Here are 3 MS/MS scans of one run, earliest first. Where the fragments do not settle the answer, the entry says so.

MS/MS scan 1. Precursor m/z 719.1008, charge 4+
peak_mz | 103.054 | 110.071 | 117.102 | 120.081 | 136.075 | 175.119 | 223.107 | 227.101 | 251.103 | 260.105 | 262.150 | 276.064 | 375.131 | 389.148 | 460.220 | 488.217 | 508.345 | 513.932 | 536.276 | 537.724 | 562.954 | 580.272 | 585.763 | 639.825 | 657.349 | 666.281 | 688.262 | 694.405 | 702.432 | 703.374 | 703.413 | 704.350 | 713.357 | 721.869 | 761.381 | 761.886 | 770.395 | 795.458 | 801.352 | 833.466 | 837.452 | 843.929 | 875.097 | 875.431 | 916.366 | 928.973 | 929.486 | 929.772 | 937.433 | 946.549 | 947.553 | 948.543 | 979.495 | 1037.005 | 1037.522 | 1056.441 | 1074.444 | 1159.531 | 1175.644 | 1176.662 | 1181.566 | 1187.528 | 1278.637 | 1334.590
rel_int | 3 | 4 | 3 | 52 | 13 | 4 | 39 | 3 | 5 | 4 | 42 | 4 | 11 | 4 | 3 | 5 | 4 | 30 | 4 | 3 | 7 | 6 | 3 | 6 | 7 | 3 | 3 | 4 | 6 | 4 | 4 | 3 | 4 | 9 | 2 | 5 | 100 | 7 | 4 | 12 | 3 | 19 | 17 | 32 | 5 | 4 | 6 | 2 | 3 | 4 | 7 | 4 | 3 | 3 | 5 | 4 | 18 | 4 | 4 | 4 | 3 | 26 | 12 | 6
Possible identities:
* SYGQDHLDTGLFPEKPRNGVLGDSRD 90%
PTMs: none | Molecular formula: C123H189N37O43 | Theoretical neutral mass: 2872.3740 Da | Explained intensity: 68% | Bonds covered: 11 of 25 | From protein: Sodium-dependent multivitamin transporter (SLC5A6, Q9Y289) | Protein positions: 585-610 | Species: Homo sapiens | Precursor neutral mass: 2872.374 Da | Order not fixed by the main ion series: S1-Y2, G3-H6, K15-G19, V20-D26
Labelled peaks: {"y14^2": 770.395, "F immonium": 120.081, "a2": 223.107, "y24^3 isotope": 875.431, "y14^3": 513.932, "b11": 1187.528, "y15^2": 843.929, "b10": 1074.444, "y24^3": 875.097, "Y immonium": 136.075, "y13^2": 721.869, "y15^3": 562.954, "y12^2": 657.349, "b12": 1334.590, "b8": 916.366, "b2": 251.103, "y14-NH3^2": 761.886, "a11": 1159.531, "y17^2": 928.973, "b7": 801.352, "H immonium": 110.071, "y13-NH3^2": 713.357, "b10-H2O": 1056.441, "y19^2": 1037.005, "y18^2": 979.495, "b6": 688.262, "b11-NH3^2": 585.763, "b10^2": 537.724, "internal-PE": 227.101, "y7": 761.381}

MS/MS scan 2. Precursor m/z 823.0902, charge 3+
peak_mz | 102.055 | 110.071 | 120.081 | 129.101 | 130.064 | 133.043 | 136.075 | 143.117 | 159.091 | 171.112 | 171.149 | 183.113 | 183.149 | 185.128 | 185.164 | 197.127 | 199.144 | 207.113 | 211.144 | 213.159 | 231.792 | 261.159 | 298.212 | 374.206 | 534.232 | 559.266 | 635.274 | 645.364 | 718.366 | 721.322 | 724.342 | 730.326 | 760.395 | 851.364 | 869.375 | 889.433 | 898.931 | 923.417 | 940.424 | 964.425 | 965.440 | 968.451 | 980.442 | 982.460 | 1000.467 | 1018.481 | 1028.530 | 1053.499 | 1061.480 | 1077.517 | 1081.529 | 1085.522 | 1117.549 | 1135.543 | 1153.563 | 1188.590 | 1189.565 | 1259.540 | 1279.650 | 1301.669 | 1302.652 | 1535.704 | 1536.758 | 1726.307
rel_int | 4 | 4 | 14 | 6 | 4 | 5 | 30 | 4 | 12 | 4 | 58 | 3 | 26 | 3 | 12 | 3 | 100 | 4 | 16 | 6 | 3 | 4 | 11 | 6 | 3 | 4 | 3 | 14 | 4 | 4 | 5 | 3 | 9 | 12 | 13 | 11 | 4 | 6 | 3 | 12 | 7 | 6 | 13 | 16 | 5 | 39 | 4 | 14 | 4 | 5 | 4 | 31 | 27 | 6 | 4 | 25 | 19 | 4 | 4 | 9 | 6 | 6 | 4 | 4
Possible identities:
* VVVPIYC(+57.02)TSFLAVEEDKQ(+0.98)QKI 45%
* VVVPIYC(+57.02)TSFLAVEEDKQQ(+0.98)KI 40%
From protein: Calcium homeostasis endoplasmic reticulum protein (CHERP, Q8IWX8) | Protein positions: 240-260 | Species: Homo sapiens | Precursor neutral mass: 2466.249 Da
Labelled peaks (top candidate): {"b2": 199.144, "a2": 171.149, "y8": 1018.481, "y18^2": 1085.522, "Y immonium": 136.075, "y9": 1117.549, "y10": 1188.590, "F immonium": 120.081, "y16^2": 980.442, "b3": 298.212, "y7": 889.433, "y6": 760.395, "y11": 1301.669, "y8-H2O": 1000.467, "b11": 1279.650, "y15^2": 898.931, "internal-PIYC(+57.02)": 534.232, "internal-PIYC(+57.02)T": 635.274}

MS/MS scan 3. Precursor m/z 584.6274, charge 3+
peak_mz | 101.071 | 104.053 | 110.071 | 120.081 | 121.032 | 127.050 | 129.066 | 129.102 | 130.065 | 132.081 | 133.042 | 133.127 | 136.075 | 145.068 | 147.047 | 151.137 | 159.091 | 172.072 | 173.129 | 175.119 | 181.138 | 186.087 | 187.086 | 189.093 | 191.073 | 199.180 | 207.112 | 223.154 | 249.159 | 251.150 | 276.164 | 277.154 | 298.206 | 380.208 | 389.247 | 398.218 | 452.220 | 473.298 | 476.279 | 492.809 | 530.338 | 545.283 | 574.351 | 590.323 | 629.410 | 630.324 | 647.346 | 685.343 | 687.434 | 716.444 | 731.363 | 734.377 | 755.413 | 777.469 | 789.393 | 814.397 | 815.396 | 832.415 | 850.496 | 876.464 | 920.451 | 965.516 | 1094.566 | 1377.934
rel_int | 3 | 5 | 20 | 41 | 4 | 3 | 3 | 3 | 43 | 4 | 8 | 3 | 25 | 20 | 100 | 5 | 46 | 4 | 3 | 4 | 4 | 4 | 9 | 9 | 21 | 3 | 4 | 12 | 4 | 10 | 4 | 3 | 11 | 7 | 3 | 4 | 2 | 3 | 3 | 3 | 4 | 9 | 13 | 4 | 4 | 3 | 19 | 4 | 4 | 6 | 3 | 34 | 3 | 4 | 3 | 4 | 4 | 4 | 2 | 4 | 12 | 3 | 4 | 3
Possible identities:
* HIFFWTWSGNSLTR 99%
PTMs: none | Molecular formula: C84H114N22O20 | Theoretical neutral mass: 1750.8580 Da | Explained intensity: 40% | Bonds covered: 12 of 13 | From protein: Echinoderm microtubule-associated protein-like 4 (EML4, Q9HC35) | Protein positions: 432-445 | Species: Homo sapiens | Precursor neutral mass: 1750.860 Da | Order not fixed by the main ion series: H1-I2
Labelled peaks: {"W immonium": 159.091, "F immonium": 120.081, "y7": 734.377, "H immonium": 110.071, "y6": 647.346, "y8": 920.451, "a2": 223.154, "b2": 251.150, "b4": 545.283, "b3-H2O": 380.208, "y5": 590.323, "y2": 276.164, "b3": 398.218, "b6": 832.415, "b6-H2O": 814.397, "internal-GN": 172.072, "y1": 175.119, "y4": 476.279, "y6-NH3": 630.324, "b5": 731.363, "y3": 389.247, "y8-NH3^2": 452.220}

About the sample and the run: Taxonomy: Homo sapiens. Conditions of this sample: extract: diGly (K-epsilon-GG) ubiquitin remnant enrichment; method: triplex SILAC (light/medium/heavy), basic reversed-phase fractionation, Q Exactive; silac mix: light lenalidomide 1 uM, medium lenalidomide 0.1 uM, heavy DMSO; fraction: 7. Ion dissociation was performed by HCD.